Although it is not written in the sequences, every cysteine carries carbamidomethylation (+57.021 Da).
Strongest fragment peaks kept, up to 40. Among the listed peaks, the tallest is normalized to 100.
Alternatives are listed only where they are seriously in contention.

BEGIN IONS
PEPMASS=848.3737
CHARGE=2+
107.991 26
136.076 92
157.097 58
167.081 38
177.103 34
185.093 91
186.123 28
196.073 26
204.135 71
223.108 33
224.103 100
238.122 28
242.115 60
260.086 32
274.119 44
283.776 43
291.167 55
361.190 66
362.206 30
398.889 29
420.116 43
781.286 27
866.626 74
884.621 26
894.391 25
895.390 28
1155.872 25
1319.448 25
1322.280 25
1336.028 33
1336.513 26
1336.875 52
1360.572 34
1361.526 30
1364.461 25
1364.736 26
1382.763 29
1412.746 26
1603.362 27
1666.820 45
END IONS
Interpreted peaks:
imm Y	136.076
y2-H2O	186.123
y2	204.135
a2	223.108
y3	291.167
y4	362.206
y9	894.391
y9 13C	895.390
Match: YSPSGFYICSGDASGK
Conf.: fairly confident
Alternatives: none
PTMs: only the fixed ones
Elemental formula: C74H106N18O26S
Error: +4.8 ppm
Backbone bonds with an ion: 4 of 15
From protein: Actin-interacting protein 1 (MGAL_10B076930, A0A8B6HDB4)
Residues: 67-82
Protein's organism: Mytilus galloprovincialis

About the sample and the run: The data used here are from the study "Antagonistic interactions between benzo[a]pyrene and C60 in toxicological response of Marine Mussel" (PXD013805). The analysed material came from Mytilus galloprovincialis. Marine mussels were exposed for 3 days to benzo[a]pyrene, fullerene (nC60) or mixtures of benzo[a]pyrene with 1 mg/L nC60, against a DMSO vehicle control, to study the interaction of the two contaminants. Label-free shotgun proteomics of digestive gland tissue (3 pooled mussels per replicate) was used alongside DNA damage biomarkers and chemical uptake measurements. The sample: material: digestive gland. Digestion: trypsin. MS used: LTQ Orbitrap Velos.